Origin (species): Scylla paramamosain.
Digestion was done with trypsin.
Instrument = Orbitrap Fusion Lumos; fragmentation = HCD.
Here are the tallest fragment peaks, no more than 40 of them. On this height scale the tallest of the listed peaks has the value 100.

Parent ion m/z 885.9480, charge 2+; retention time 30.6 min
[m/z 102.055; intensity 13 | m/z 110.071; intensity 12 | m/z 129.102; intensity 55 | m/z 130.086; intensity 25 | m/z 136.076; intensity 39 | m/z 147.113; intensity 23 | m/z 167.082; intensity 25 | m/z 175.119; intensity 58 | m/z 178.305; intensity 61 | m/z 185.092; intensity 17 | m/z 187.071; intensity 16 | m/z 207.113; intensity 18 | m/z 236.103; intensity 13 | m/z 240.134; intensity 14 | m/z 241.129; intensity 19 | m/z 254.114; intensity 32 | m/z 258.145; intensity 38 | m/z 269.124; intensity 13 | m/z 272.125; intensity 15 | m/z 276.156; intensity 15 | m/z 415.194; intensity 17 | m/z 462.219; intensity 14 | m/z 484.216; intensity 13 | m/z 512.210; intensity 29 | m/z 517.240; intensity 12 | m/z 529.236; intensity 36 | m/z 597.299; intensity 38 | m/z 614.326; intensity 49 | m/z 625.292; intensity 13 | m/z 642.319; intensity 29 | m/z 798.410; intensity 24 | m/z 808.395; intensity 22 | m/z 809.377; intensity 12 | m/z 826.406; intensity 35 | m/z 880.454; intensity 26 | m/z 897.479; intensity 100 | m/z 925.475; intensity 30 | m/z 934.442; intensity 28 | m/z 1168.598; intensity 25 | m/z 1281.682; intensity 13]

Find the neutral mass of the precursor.
1769.881 Da, the result of (m/z minus 1.00728) times 2.

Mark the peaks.
y1 at 147.113; y2 at 276.156; y4 at 462.219; b3 at 415.194; b4 at 529.236; b5 at 642.319; b7 at 826.406; b8 at 925.475; y1-H2O at 129.102; y1-NH3 at 130.086; y2-H2O at 258.145; b2-NH3 at 269.124; b4-NH3 at 512.210; b5-NH3 at 625.292; b7-H2O at 808.395; b7-NH3 at 809.377; a5 at 614.326; a7 at 798.410; a8 at 897.479; internal PSS-H2O at 254.114; internal PSS at 272.125; imm E at 102.055

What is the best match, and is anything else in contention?
REENLPSVPSSIGEEK (prob. 99%)

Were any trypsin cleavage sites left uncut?
Number missed: 1, directly after R1.

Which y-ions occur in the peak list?
y1, y2 and y4.

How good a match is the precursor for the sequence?
We calculate m/z 885.9471, so the error is +1.1 ppm.